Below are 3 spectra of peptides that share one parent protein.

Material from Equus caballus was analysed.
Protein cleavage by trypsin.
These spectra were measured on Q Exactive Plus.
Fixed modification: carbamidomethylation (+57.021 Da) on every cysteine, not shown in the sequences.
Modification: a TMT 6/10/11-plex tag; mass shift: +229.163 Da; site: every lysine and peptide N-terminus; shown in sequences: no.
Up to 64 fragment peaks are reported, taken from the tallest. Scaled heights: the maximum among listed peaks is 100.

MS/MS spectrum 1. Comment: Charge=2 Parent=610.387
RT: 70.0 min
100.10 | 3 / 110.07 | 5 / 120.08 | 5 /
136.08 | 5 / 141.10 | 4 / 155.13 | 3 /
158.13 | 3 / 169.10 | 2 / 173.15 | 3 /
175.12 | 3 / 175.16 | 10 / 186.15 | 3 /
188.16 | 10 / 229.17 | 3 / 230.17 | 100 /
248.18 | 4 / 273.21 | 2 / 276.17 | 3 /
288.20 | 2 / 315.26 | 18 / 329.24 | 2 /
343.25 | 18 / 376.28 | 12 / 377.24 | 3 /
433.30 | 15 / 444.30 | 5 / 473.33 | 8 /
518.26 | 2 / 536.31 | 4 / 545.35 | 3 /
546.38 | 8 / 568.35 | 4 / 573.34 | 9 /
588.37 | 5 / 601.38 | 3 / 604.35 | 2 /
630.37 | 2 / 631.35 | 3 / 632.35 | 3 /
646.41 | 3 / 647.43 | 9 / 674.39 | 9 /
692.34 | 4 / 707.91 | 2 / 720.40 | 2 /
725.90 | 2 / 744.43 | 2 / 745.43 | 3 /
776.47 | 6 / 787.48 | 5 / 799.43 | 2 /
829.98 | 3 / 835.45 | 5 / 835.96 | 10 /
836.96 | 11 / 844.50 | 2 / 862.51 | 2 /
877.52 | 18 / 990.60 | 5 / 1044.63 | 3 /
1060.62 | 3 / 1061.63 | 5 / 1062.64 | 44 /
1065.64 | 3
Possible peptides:
1. ITETLGK, 99%
Fragment ions: 230.17 intact tag | 343.25 b(1) | 315.26 a(1) | 877.52 y(6) | 433.30 y(2) | 376.28 y(1) | 573.34 b(3) | 647.43 y(4) | 674.39 b(4) | 546.38 y(3) | 776.47 y(5) | 444.30 b(2) | 787.48 b(5) | 601.38 precursor-H2O++ | 545.35 a(3) | 844.50 b(6)

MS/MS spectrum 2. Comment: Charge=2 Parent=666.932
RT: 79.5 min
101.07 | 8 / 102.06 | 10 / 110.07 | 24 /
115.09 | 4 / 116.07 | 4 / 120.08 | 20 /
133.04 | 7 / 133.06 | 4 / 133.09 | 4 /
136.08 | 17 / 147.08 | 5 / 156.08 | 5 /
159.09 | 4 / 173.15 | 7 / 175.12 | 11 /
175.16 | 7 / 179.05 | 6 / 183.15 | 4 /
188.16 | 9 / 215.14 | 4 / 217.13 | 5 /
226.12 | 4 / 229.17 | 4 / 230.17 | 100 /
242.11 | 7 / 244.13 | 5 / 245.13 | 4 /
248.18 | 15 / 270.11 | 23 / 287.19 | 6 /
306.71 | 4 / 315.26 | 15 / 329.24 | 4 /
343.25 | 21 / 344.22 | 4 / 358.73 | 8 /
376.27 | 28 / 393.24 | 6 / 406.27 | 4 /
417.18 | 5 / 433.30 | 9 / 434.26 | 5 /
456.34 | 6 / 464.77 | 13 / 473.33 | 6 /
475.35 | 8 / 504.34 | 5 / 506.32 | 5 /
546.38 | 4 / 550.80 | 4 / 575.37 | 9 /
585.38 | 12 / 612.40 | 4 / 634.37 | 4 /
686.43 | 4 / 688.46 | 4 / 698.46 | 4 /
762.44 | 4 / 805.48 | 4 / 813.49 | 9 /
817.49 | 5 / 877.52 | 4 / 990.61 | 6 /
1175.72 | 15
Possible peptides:
1. IITETLGK, 98%
Fragment ions: 230.17 intact tag | 376.27 y(1) | 343.25 b(1) | 315.26 a(1) | 102.06 immonium E | 433.30 y(2) | 456.34 b(2) | 990.61 y(7) | 686.43 b(4) | 877.52 y(6) | 546.38 y(3)

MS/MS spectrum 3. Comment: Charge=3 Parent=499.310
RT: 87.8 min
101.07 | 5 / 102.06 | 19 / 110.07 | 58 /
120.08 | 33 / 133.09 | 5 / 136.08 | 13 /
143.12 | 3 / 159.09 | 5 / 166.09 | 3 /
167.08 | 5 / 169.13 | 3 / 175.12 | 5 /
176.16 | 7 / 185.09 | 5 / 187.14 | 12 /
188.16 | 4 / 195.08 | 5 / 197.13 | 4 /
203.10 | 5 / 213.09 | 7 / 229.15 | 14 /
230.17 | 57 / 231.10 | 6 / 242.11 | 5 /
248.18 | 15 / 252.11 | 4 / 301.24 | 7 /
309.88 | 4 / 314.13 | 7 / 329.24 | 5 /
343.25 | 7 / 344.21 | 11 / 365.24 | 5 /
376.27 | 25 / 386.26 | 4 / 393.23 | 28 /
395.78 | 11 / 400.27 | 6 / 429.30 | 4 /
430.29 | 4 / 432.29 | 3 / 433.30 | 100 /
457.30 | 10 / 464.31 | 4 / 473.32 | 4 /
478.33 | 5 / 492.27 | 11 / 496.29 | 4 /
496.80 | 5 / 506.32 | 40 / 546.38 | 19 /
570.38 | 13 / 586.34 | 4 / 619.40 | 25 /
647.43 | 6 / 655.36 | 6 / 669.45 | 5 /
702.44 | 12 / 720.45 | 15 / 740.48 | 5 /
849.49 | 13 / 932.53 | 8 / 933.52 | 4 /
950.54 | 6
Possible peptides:
1. YIITETLGK, 99%
Fragment ions: 433.30 y(2) | 230.17 intact tag | 506.32 b(2) | 393.23 b(1) | 376.27 y(1) | 619.40 b(3) | 546.38 y(3) | 102.06 immonium E | 720.45 b(4) | 136.08 immonium Y | 849.49 b(5) | 702.44 b(4)-H2O | 932.53 b(6)-H2O | 213.09 internal TE-H2O | 647.43 y(4) | 950.54 b(6) | 231.10 internal TE | 478.33 a(2) | 365.24 a(1) | 203.10 internal TE-CO

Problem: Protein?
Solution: Secretoglobin family 1A member 1 (LOC102150542, A0A3Q2HLK8).

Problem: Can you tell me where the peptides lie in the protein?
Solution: YIITETLGK (75-83), IITETLGK (76-83), ITETLGK (77-83).

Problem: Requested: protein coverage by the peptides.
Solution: Out of 90 residues, 9; that is 10%.